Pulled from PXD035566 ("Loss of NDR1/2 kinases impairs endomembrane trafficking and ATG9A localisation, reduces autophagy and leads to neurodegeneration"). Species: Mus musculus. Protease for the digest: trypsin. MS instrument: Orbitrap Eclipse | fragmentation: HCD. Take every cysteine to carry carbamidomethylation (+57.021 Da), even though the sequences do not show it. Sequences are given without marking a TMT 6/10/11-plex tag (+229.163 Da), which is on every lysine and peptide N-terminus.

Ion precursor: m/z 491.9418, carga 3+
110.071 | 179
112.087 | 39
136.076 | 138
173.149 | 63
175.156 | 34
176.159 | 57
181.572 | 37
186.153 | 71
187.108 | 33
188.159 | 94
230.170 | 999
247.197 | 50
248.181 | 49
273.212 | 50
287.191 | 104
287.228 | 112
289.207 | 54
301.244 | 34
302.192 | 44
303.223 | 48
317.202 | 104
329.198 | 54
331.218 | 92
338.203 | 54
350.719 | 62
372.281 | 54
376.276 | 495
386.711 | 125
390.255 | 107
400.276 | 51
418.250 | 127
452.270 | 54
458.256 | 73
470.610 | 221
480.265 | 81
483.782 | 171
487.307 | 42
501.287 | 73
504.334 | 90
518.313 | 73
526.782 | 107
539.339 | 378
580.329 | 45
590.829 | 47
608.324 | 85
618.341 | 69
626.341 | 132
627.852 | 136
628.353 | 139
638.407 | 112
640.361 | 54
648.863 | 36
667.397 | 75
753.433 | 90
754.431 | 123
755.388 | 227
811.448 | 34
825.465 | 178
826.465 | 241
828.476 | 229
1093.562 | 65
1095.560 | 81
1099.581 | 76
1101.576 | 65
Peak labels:
376.276 → y1 +K
539.339 → y2 +Y
638.407 → y3 +V
753.433 → y4 +D
331.218 → b1 +T
418.250 → b2 +S
501.287 → b3-64
303.223 → a1
390.255 → a2
470.610 → prec-64^3+
112.087 → immonium R-17
136.076 → immonium Y
230.170 → intact tag
Leading candidate: TSM(ox)RDVYK
Est. probability: 99%
Next best: none found
Formula: C58[13C]8H110N14[15N]2O19S | Monoisotopic mass: 1472.8063 Da | Bonds covered: 6 of 7 | Organism: Mus musculus | Order not shown by the fragments: M3-R4